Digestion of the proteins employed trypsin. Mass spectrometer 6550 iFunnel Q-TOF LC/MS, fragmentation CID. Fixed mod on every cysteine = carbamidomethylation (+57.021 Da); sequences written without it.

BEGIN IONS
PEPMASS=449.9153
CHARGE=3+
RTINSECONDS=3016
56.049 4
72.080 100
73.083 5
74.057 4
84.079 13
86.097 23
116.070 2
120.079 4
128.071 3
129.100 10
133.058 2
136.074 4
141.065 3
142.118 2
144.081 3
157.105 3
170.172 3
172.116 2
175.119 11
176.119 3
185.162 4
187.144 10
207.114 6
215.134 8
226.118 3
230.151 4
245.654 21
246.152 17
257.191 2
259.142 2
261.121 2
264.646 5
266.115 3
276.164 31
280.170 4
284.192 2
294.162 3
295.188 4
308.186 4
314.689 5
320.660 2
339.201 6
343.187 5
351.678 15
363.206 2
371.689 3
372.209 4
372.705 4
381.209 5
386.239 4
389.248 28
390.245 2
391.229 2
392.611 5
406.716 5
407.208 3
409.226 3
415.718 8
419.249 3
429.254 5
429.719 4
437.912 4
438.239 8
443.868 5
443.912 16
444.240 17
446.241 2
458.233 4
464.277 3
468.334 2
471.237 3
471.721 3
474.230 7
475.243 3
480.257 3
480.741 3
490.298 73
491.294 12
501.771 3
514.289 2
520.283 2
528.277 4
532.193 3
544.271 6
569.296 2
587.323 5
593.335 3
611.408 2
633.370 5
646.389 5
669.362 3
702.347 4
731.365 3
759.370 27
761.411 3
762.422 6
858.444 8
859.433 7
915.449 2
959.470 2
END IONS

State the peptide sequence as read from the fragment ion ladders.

A neutral mass of 1346.724 Da follows from the precursor at m/z 449.9153 with charge 3+.

Stepping through the y ions from the C-terminus, beginning from water plus a proton (19.018):
y1 175.119: +156.101 = R
y2 276.164: +101.045 = T
y3 389.248: +113.084 = L/I
y4 490.298: +101.050 = T
y? 646.389: +156.091 = a gap that may be R, or G + V (this step gives no order)
y? 761.411: +115.022 = D
Delta (MH+ - last y): 586.32 = a gap of unknown composition

b ions read from the N-terminal end; the starting point is a proton (1.007):
b? 474.230: +473.223 = a gap of unknown composition
b? 587.323: +113.093 = L/I
b? 702.347: +115.024 = D
b? 759.370: +57.023 = G
b? 858.444: +99.074 = V

From these steps alone: [473.223 Da]LDGVTLTR. Any L could be I.

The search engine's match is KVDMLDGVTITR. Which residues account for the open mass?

473.223 Da is KVDM, whose residues add up to 473.231.
Peptide mass: 1346.723 Da (calculated).

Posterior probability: 99%
Peak identities: 72.080 is V immonium, 73.083 is V immonium isotope, 86.097 is L/I immonium, 175.119 is y(1), 245.654 is y(4)^2, 259.142 is y(2)-17, 276.164 is y(2), 294.162 is b(5)^2, 295.188 is y(5)^2, 314.689 is y(6)-18^2, 351.678 is b(6)^2, 372.209 is y(7)-18^2, 372.705 is y(7)-17^2, 381.209 is y(7)^2, 389.248 is y(3), 429.719 is b(8)^2, 443.912 is prec-18^3, 444.240 is prec-17^3, 446.241 is a(4), 471.237 is b(9)-18^2, 474.230 is b(4), 490.298 is y(4), 528.277 is b(10)-17^2, 587.323 is b(5), 646.389 is y(6), 702.347 is b(6), 759.370 is b(7), 761.411 is y(7), 858.444 is b(8), 959.470 is b(9)